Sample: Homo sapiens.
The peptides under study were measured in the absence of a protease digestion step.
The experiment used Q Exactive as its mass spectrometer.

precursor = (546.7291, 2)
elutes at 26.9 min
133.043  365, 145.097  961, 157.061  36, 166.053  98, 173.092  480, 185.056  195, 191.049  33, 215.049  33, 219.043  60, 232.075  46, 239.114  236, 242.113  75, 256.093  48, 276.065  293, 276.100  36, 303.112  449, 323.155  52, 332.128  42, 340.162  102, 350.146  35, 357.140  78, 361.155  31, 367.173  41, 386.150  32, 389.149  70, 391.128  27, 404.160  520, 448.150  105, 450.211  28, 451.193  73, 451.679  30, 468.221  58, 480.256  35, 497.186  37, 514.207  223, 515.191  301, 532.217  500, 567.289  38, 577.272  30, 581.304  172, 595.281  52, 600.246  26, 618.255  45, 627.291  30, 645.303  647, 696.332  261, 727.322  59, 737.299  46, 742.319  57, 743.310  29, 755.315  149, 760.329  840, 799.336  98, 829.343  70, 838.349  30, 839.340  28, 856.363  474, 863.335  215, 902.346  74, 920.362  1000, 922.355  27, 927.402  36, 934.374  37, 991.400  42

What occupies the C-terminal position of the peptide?
Residue: methionine (M).

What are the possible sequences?
GTACDIQTHM[Oxidation]
Conf.: near certain

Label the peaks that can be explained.
166.053 is y1+, 239.114 is y2-CH4SO+, 276.100 is int(TAC), 303.112 is y2+, 323.155 is y5++, 332.128 is int(CDI), 340.162 is y3-CH4SO+, 367.173 is int(QTH), 386.150 is y3-H2O+, 391.128 is int(TACD), 404.160 is y3+, 448.150 is b5+, 468.221 is y4-CH4SO+, 480.256 is int(IQTH), 514.207 is y4-H2O+, 515.191 is y4-NH3+, 532.217 is y4+, 581.304 is y5-CH4SO+, 627.291 is y5-H2O+, 645.303 is y5+, 696.332 is y6-CH4SO+, 742.319 is y6-H2O+, 743.310 is y6-NH3+, 760.329 is y6+, 799.336 is y7-CH4SO+, 863.335 is y7+, 927.402 is b9+, 934.374 is y8+

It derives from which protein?
Mitogen-activated protein kinase kinase kinase 7 (MAP3K7, O43318), residues 177 to 186.